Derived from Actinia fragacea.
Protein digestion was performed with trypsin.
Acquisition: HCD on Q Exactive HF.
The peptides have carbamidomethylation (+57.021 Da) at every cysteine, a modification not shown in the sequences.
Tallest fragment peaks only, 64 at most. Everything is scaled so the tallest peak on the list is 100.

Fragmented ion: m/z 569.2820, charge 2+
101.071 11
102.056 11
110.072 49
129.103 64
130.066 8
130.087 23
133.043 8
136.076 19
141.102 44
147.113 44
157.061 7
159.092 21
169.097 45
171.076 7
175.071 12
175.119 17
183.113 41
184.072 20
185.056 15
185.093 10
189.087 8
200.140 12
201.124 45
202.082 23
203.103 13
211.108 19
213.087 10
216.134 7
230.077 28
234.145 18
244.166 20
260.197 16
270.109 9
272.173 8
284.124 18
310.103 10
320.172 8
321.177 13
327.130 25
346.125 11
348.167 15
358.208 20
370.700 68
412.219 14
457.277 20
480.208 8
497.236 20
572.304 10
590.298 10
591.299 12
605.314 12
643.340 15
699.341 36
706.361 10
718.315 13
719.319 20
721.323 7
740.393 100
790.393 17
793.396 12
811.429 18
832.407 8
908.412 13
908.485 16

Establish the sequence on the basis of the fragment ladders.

The neutral mass of the precursor (m/z 569.2820, 2+) is 1136.549 Da.

y series, C-terminal residue first, counted from water plus a proton (19.018):
y1 147.113: +128.095 = K
y2 244.166: +97.053 = P
y3 358.208: +114.042 = N
y4 457.277: +99.069 = V
y5 572.304: +115.027 = D
y6 643.340: +71.036 = A
y7 740.393: +97.053 = P
y8 811.429: +71.036 = A
y9 908.485: +97.056 = P
Going from the last y ion to the whole peptide (MH+): 229.07 = perhaps D + N (order unknown)

We read the b series from the N-terminus, starting from a proton (1.007):
b2 230.077: +229.070 = perhaps D + N (order unknown)
b3 327.130: +97.053 = P

What the steps support is <229.070>PAPADVNPK; they leave the rest open.

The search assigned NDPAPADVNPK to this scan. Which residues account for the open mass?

The gap of 229.070 is ND, calculated 229.070.
Its calculated mass is 1136.546 Da, and the precursor gives 1136.549.

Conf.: 0.99
Assigned peaks: y1-H2O (129.10) | y1-NH3 (130.09) | y1 (147.11) | a2 (202.08) | b2 (230.08) | y2 (244.17) | int(DPA) (284.12) | b3-NH3 (310.10) | b3 (327.13) | y3 (358.21) | y7++ (370.70) | y4 (457.28) | int(PADVN) (497.24) | y5 (572.30) | y6 (643.34) | y7 (740.39) | y8 (811.43) | y9 (908.49)